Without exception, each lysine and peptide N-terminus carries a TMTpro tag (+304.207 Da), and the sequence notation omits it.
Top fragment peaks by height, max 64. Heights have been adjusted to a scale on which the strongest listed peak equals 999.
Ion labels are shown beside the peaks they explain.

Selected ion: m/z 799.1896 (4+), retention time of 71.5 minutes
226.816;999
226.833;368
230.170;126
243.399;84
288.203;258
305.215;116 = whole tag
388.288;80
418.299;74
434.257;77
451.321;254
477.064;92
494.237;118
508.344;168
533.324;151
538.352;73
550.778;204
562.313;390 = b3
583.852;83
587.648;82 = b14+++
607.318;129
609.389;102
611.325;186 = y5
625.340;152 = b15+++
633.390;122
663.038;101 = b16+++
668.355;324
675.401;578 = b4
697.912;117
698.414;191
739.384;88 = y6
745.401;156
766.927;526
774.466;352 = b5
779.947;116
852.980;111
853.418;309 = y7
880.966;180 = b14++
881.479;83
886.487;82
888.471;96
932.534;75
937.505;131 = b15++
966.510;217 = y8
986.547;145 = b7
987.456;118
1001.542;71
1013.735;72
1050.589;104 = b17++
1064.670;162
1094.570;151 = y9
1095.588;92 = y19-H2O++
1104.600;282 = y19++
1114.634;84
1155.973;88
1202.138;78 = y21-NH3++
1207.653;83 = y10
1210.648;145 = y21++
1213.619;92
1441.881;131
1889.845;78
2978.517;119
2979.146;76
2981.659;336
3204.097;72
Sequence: AGEIVPDPTRPGHEILLQLNQGEIHR
Match confidence: probable
Competing matches: none
Elemental formula: C134[13C]7H230N40[15N]2O42; Theoretical neutral mass: 3192.7328 Da; Precursor mass error: -1.1 ppm; Matched intensity: 36%; Taxon: Bdellovibrio bacteriovorus; Precursor neutral mass: 3192.729 Da

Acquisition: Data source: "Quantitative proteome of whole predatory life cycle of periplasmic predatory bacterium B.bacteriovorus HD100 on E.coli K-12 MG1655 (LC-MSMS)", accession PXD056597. Species: Bdellovibrio bacteriovorus HD100. Recorded for this sample: strain: HD100 and K-12 MG1655; material: cell pellet; genotype: wild type; medium: Ca/HEPES buffer. Cleaved with trypsin. Instrument used: Orbitrap Fusion Lumos.